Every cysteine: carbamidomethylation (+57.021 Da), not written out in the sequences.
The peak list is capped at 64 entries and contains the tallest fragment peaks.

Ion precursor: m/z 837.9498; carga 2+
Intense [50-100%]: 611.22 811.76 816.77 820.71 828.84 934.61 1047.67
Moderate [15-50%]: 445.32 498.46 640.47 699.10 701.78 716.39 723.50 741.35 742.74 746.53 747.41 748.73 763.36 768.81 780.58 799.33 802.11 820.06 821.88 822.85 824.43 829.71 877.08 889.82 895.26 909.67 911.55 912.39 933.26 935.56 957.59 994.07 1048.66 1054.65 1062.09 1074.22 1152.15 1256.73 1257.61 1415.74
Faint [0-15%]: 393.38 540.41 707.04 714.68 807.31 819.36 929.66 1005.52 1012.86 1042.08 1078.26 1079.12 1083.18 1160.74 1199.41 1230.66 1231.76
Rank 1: TPMNAIIGMSTIGQLK
Certainty: confident
Lower-ranked matches: nothing close
Chemical formula: C72H127N19O22S2
Calculated monoisotopic mass: 1673.8844 Da
Bonds covered: 6 of 15
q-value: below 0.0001
Order not fixed by the main ion series: T1-A5, G8-M9, S10-I12, G13-Q14, L15-K16
Matched peaks: y4+ 445.32, y7+ 746.53, y9+ 934.61, y10+ 1047.67, y11+ 1160.74, b7+ 741.35, b9+ 929.66, b12+ 1230.66, b14+ 1415.74, y5-H2O+ 540.41, b6-NH3+ 611.22, b7-H2O+ 723.50, b8-H2O+ 780.58, b9-H2O+ 911.55, p-H2O++ 828.84, y9+ 13C 935.56, y10+ 13C 1048.66

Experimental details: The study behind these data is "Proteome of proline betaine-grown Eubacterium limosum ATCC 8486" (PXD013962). The sample was sourced from Eubacterium limosum. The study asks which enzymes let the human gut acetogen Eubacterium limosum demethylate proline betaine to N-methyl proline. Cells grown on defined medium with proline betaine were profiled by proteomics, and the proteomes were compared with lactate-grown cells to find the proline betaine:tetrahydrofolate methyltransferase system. Experimental condition: strain: ATCC 8486; material: cells; medium: defined medium with 50 mM proline betaine; treatment: growth substrate proline betaine. The peptides result from digestion with trypsin. Analysis was carried out on Orbitrap Fusion. Fragments were measured at unit resolution, so match them within 0.5 m/z.